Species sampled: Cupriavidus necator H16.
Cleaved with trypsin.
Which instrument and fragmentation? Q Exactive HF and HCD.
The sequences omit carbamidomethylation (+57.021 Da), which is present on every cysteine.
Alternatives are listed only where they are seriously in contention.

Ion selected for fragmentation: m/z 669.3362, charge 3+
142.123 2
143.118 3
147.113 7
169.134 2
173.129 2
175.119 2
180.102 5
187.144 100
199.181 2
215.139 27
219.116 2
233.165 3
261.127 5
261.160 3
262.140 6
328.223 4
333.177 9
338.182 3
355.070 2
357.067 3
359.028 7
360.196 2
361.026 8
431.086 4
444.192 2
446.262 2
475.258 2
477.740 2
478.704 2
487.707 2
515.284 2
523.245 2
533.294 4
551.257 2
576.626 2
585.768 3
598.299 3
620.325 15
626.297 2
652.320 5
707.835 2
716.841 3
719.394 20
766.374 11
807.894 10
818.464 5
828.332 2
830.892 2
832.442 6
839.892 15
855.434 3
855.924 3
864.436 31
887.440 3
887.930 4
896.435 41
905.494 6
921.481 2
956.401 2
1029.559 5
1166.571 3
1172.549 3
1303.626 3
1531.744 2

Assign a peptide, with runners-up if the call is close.
TILM[+15.9949]VEHNM[+15.9949]SVVSSIADK (confident)

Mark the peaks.
147.113 = y1+; 187.144 = a2+; 215.139 = b2+; 261.127 = int(LM[+15.9949]); 262.140 = y2+; 328.223 = b3+; 333.177 = y3+; 360.196 = y7++; 446.262 = y4+; 475.258 = b4+; 477.740 = b8++; 515.284 = y5-H2O+; 533.294 = y5+; 551.257 = b9++; 585.768 = b10-H2O++; 620.325 = y6+; 652.320 = y12++; 707.835 = y13-H2O++; 716.841 = y13++; 719.394 = y7+; 766.374 = y14++; 807.894 = y15-CH4SO++; 818.464 = y8+; 830.892 = y15-H2O++; 839.892 = y15++; 864.436 = y16-CH4SO++; 887.930 = y16-NH3++; 896.435 = y16++; 905.494 = y9+; 1166.571 = y11+; 1303.626 = y12+; 1531.744 = y14+

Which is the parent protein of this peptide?
ABC transporter ATP-binding protein (H16_A3662, Q0K5K2), residues 201 to 218 (other genes whose proteins hold it: 1).

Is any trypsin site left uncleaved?
There are none.